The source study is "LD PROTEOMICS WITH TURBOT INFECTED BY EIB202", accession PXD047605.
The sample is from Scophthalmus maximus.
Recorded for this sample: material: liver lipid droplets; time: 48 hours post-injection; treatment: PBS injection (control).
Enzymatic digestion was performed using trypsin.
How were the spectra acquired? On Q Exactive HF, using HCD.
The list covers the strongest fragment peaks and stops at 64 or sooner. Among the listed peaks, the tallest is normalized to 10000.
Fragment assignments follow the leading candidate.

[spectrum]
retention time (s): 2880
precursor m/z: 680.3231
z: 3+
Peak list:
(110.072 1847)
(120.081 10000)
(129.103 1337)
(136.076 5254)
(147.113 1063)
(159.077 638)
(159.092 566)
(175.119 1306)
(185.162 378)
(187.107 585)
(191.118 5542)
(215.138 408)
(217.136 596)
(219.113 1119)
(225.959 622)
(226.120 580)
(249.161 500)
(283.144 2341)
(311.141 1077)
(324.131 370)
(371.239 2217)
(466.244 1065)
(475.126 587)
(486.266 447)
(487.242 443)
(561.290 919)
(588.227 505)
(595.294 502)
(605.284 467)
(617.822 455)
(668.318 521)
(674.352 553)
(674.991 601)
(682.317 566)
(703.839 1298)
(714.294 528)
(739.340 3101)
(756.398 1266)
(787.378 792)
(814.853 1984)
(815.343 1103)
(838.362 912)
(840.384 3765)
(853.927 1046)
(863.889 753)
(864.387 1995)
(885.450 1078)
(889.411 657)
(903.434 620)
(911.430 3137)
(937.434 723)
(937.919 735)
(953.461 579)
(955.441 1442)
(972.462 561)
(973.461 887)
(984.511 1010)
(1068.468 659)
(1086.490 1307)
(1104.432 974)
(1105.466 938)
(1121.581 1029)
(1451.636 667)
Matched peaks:
  110.072 imm H
  120.081 imm F
  136.076 imm Y
  159.077 int TG
  175.119 y1+
  215.138 int LT
  226.120 int PQ
  466.244 y4+
  595.294 y5+
  682.317 y6+
  703.839 y13++
  739.340 y7+
  840.384 y8+
  889.411 y16++
  937.434 b9-H2O+
  953.461 y9+
  955.441 b9+
  1068.468 b10-H2O+
  1086.490 b10+
Top hit: GGFSFHPPQMLTGSEGYAR
ID confidence: 99%
Modified residues: none | Formula: C91H131N25O27S | Calculated mass: 2037.9367 Da | Mass error: +5.3 ppm | Explained intensity: 44%
Probable second peptide in the scan: AFDDEDIIHVEGNVDPVR (3+, m/z 680.66): b2+ 219.113, y3+ 371.239, y4+ 486.266, y7+ 756.398, y9+ 984.511